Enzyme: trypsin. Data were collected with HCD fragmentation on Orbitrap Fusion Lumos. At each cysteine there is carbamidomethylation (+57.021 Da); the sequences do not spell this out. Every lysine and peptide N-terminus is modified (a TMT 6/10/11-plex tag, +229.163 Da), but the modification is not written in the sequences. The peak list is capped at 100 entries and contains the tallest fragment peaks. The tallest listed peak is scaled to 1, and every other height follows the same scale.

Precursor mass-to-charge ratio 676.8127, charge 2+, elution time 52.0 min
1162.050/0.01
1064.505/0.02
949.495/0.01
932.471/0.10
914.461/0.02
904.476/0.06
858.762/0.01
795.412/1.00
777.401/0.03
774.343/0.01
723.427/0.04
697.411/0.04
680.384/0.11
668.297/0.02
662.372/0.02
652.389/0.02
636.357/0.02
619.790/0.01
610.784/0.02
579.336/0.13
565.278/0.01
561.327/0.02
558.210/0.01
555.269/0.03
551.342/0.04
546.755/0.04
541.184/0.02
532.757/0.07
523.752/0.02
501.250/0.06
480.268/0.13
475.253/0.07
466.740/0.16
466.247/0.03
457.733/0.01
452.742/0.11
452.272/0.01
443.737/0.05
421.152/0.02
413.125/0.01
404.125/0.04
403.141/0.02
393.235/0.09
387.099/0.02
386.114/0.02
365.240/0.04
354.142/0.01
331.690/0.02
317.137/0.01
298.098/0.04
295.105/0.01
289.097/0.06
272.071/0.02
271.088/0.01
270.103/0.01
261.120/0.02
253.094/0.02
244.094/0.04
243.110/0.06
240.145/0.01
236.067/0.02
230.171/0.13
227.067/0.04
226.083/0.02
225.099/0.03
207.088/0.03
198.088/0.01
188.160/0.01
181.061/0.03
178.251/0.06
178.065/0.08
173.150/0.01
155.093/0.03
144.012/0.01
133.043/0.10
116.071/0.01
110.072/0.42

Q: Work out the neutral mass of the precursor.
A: The value is 1351.611 Da, the product of (m/z − 1.00728) and 2.

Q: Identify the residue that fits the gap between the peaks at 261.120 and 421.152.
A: A gap of 160.032 fits cysteine (C) with carbamidomethylation, residue mass 160.031.

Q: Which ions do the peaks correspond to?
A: 110.07 is imm(H), 133.04 is imm(C(cam)), 225.10 is int(DH-CO), 230.17 is tag ion, 243.11 is y2-H2O, 244.09 is y2-NH3, 253.09 is int(DH), 261.12 is y2, 270.10 is int(HC-CO), 289.10 is int(CQ), 298.10 is int(HC), 354.14 is int(TDH), 365.24 is a1, 393.24 is b1, 403.14 is y3-H2O, 404.13 is y3-NH3, 413.13 is int(DHC), 421.15 is y3, 452.27 is a2, 457.73 is b6-H2O^2, 466.74 is b6^2, 480.27 is b2, 541.18 is y4-NH3, 546.76 is b7^2, 551.34 is a3, 558.21 is y4, 561.33 is b3-H2O, 579.34 is b3, 610.78 is b8^2, 652.39 is a4, 662.37 is b4-H2O, 668.30 is precursor-NH3^2, 680.38 is b4, 777.40 is b5-H2O, 795.41 is b5, 904.48 is a6, 914.46 is b6-H2O, 932.47 is b6

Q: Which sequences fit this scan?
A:
#1 YSVTDHCQN, secure, 99%